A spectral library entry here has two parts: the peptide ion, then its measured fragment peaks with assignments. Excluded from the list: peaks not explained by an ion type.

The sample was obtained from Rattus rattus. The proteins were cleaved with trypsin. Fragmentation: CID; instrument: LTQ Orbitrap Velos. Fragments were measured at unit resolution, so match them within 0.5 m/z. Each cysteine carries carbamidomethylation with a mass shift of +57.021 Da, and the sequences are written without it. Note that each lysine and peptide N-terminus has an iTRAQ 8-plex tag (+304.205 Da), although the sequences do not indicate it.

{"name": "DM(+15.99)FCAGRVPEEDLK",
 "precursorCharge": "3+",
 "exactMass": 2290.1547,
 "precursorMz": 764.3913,
 "masses": [1035.73, 1034.55, 936.69, 864.64, 863.25, 808.51, 807.19, 679.51, 565.42, 564.45, 451.41, 420.32],
 "heights": [334, 505, 261, 891, 155, 159, 144, 199, 202, 999, 186, 781],
 "annotation": ["y6+ M+1", "y6+", "y13++", "b12++", "y12++", "y4+", "b11++", "y3+", "y2+ M+1", "y2+", "y1+", "b1+"]}
Certainty: high, 99%